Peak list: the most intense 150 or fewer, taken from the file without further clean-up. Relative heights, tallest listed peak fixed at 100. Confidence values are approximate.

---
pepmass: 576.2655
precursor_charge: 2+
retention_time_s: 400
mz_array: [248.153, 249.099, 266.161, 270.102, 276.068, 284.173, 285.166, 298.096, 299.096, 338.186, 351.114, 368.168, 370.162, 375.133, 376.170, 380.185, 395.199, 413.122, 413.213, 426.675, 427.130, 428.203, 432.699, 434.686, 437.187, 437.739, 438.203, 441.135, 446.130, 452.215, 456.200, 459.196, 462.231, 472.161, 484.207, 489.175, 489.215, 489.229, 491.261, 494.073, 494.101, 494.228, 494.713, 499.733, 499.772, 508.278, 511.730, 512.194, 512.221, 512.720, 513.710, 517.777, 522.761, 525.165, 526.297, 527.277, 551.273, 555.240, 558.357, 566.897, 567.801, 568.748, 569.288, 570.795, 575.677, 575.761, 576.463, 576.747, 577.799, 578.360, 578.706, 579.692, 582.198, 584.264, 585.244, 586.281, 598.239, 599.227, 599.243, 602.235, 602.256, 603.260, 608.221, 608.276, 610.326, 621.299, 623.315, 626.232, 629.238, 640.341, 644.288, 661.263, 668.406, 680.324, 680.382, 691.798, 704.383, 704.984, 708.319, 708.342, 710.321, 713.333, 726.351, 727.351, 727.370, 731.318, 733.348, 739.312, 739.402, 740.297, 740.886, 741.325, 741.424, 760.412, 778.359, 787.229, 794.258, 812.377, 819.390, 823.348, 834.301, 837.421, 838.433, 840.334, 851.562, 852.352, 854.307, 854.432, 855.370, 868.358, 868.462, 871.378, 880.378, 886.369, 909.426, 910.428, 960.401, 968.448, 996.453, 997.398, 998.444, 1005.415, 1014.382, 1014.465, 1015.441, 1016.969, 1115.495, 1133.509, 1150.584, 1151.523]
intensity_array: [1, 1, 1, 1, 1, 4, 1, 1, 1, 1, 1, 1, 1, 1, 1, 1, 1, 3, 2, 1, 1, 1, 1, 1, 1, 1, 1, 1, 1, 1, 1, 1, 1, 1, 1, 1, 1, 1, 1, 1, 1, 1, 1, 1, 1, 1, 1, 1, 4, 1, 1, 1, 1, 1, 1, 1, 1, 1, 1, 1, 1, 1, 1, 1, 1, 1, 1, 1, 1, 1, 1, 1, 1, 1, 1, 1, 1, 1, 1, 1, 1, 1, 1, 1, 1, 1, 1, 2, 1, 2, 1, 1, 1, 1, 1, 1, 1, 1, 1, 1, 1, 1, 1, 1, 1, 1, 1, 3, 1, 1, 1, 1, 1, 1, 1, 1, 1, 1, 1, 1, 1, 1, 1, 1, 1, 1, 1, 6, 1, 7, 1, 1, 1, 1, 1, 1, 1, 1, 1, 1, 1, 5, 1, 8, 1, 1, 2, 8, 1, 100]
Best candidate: HC[+57.0215]DVNIEHK
Certainty: firm, 99%
Modified residues: carbamidomethylation on C2
Precursor mass error: -2.2 ppm
Source protein: Iron-sulfur cluster carrier protein (Amuc_2037, B2UP76)
Protein positions: 78-86
Observed mass: 1150.516 Da
Residues the ladder does not order: none
Ions assigned:
ion	m/z
y(2)-H2O	266.161
a(2)	270.102
y(2)	284.173
b(2)	298.096
b(6)(2+)	370.162
int C[+57.0215]DV	375.133
y(3)-H2O	395.199
b(3)	413.122
y(3)	413.213
b(7)(2+)	434.686
int C[+57.0215]DVN	489.175
b(4)	512.194
y(4)	526.297
a(5)	598.239
a(5) 13C	599.243
b(5)-H2O	608.221
y(5)-NH3	623.315
b(5)	626.232
y(5)	640.341
b(6)	739.312
y(6)	739.402
y(7)	854.432
b(7)	868.358
y(8)-H2O	996.453
b(8)	1005.415
y(8)	1014.465
parent	1151.523

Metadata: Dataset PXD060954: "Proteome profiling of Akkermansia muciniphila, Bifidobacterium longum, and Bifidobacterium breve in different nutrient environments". organism=Akkermansia muciniphila ATCC BAA-835. Experimental condition: strain: ATCC BAA-835; treatment: monoculture; medium: BHI base medium; material: cell pellet; time: 24 h. The protease here was trypsin. Note that the instrument was timsTOF Pro.